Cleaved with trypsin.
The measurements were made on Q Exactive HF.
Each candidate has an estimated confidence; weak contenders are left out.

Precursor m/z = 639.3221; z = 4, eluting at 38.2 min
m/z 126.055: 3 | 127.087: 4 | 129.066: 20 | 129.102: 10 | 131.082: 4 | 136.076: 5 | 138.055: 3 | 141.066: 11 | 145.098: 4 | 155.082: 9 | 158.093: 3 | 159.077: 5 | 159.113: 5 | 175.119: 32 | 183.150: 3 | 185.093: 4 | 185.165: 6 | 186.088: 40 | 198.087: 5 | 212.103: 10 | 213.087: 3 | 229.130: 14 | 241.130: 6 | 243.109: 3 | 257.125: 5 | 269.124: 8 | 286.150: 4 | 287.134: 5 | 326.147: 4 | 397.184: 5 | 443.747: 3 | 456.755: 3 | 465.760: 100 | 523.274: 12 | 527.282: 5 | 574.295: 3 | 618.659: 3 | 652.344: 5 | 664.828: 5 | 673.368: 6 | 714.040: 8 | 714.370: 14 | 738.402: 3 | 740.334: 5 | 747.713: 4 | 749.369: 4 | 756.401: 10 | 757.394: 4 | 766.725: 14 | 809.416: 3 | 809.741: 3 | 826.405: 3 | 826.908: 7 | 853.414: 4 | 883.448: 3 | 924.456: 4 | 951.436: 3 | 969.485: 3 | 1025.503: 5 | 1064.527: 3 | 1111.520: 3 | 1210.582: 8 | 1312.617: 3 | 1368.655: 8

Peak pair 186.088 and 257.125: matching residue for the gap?
It works out to 71.037, which fits alanine (A) (residue mass 71.037).

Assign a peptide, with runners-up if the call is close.
GAGAGTGQTALGAGRPADDTRVNLGDR, firm

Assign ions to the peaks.
175.119: y1 | 574.295: y5 | 673.368: y6 | 465.760: y8^2+ | 523.274: y9^2+ | 664.828: y12^2+ | 618.659: y18^3+ | 652.344: y19^3+ | 714.040: y21^3+ | 747.713: y22^3+ | 766.725: y23^3+ | 809.416: y25^3+ | 129.066: b2 | 186.088: b3 | 257.125: b4 | 456.755: y8-H2O^2+ | 826.908: y16-NH3^2+ | 883.448: y17-NH3^2+ | 397.184: b6-H2O | 924.456: b12-H2O | 158.093: a3 | 229.130: a4 | 131.082: internal-GT-CO | 141.066: internal-GT-H2O | 159.077: internal-GT | 269.124: internal-TGQ-H2O | 287.134: internal-TGQ | 714.370: y21^3+ isotope

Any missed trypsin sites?
The sequence shows 1: after R21.

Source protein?
Vacuolar protein sorting-associated protein 21 (Aud_003367, A0A8E0QPD3, Aspergillus udagawae), residues 225 to 251; number of other genes with the same peptide: 2.